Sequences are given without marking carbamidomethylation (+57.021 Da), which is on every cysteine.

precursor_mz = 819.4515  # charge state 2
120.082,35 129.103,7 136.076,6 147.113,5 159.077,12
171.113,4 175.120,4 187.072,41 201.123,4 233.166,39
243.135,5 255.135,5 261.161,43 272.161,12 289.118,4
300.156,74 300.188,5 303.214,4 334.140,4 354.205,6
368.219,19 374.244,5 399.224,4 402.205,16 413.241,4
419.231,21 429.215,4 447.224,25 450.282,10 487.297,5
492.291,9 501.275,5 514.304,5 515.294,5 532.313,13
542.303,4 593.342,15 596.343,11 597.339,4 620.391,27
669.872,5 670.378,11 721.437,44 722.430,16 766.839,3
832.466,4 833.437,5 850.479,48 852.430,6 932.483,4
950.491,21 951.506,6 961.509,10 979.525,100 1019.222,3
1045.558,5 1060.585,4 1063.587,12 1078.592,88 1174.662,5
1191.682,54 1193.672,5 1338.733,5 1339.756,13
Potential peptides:
1. GELFLVEETGLFRK (99%)
Modified residues: none
Calculated monoisotopic mass: 1636.8825 Da
Taxon: Homo sapiens
Order not shown by the fragments: G1-E2, G10-L11
What each peak is: y1 at 147.11; y2 at 303.21; y3 at 450.28; y5 at 620.39; y6 at 721.44; y7 at 850.48; y8 at 979.53; y9 at 1078.59; y10 at 1191.68; y10++ at 596.34; y11 at 1338.73; y11++ at 669.87; b2 at 187.07; b3 at 300.16; b4 at 447.22; y1-H2O at 129.10; y7-H2O at 832.47; y8-H2O at 961.51; y9-H2O at 1060.59; y10-NH3 at 1174.66; b4-H2O at 429.22; b5-H2O at 542.30; a2 at 159.08; a3 at 272.16; a4 at 419.23; int GL at 171.11; int LF-CO at 233.17; int EL at 243.14; int LF at 261.16; int LFL at 374.24; immonium F at 120.08

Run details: Organism of origin: Homo sapiens. Proteolysis was carried out with trypsin. MS/MS fragmentation: HCD.